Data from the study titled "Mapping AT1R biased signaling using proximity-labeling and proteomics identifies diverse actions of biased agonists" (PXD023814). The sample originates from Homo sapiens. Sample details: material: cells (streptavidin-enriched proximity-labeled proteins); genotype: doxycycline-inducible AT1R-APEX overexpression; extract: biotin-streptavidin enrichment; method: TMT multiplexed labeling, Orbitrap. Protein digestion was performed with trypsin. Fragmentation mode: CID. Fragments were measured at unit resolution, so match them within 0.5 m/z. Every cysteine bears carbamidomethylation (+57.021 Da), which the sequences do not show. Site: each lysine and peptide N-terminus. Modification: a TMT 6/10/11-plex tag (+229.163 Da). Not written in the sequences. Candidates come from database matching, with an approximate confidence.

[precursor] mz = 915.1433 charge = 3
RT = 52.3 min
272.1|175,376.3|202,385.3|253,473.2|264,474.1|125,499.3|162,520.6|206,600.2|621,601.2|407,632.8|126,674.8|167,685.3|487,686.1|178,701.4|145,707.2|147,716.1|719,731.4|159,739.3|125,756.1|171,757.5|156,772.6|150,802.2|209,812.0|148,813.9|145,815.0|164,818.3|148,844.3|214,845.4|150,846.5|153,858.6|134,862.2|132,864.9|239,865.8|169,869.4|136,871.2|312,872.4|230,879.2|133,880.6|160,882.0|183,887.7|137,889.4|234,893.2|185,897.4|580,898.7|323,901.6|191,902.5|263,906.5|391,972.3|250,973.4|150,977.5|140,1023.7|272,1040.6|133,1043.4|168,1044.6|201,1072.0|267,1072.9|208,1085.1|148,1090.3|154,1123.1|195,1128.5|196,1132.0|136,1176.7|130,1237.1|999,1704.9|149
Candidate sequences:
1. CLEVLQASDNAIESLDGVTNLPR, 99%
Modified residues: only the fixed ones
Formula: C113[13C]4H196N31[15N]O41S
Calculated monoisotopic mass: 2742.4061 Da
From protein: Geranylgeranyl transferase type-2 subunit alpha (RABGGTA, Q92696)
Position in protein: 487-509
Protein's organism: Homo sapiens
Measured neutral mass: 2742.408 Da
Fragment assignments:
| m/z | ion |
|---|---|
| 1237.1 | b21(2+) |
| 716.1 | b11(2+) |
| 600.2 | y5 |
| 871.2 | y8 |
| 385.3 | y3 |
| 972.3 | b6 |
| 844.3 | b5 |
| 1123.1 | b19(2+) |
| 272.1 | y2 |
| 756.1 | y7 |
| 1043.4 | b7 |
| 499.3 | y4 |
| 880.6 | b14(2+) |
| 731.4 | b4 |
| 772.6 | b12(2+) |
| 845.4 | b5 iso1 |
| 973.4 | b6 iso1 |
| 739.3 | y7-17 |